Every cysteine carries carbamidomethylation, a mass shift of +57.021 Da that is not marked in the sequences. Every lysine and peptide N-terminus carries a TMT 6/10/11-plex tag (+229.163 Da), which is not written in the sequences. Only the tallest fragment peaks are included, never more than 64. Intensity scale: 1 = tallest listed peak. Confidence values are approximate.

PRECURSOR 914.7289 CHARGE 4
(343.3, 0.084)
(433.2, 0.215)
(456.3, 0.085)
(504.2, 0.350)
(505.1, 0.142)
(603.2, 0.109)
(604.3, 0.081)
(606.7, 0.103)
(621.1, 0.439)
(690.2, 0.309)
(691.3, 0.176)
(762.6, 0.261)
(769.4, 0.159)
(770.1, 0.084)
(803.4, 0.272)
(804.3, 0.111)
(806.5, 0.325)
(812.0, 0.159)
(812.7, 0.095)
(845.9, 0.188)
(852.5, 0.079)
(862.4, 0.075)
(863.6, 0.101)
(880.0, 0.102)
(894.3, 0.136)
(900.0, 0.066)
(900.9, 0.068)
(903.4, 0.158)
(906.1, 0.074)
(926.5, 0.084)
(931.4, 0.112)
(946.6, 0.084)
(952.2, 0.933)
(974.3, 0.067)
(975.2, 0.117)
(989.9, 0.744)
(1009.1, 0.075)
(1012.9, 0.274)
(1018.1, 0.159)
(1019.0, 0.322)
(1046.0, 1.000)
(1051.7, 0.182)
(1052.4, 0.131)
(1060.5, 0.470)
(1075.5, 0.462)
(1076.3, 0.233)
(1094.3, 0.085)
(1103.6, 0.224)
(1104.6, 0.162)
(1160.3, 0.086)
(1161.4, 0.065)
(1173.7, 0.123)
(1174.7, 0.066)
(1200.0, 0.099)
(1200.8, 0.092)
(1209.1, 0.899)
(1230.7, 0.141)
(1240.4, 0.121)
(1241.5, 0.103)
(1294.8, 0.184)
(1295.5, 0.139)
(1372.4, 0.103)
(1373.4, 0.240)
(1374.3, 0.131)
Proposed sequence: FSAVQVLEHPWVNDD[Dehydrated]GLPENEHQLSVAGK
Estimated confidence: 75%
Close rivals: FSAVQVLEHPWVND[Dehydrated]DGLPENEHQLSVAGK (5%)
From protein: Serine/threonine-protein kinase DCLK1 (Dclk1, Q9JLM8); Measured neutral mass: 3654.886 Da
Matched peaks (top candidate): y2 at 433.2, y3 at 504.2, y4 at 603.2, y5 at 690.2, y6 at 803.4, y7 at 931.4, y12++ at 769.4, y19++ at 1160.3, y20++ at 1209.1, b7 at 974.3, b8 at 1103.6, b9 at 1240.4, b9++ at 621.1, b12++ at 812.0, b14++ at 926.5, b15++ at 975.2, b17++ at 1060.5, b21++ at 1294.8, b11++ or b5 at 762.6, b27+++ or a8 at 1075.5, y3 M+1 at 505.1, y5 M+1 at 691.3, y6 M+1 at 804.3, b8 M+1 at 1104.6, b9 M+1 at 1241.5

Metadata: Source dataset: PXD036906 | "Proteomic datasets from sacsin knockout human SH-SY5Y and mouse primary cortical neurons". The sample was prepared from Mus musculus. The proteins were cleaved with trypsin. MS/MS fragmentation: CID. Fragments were measured at unit resolution, so match them within 0.5 m/z.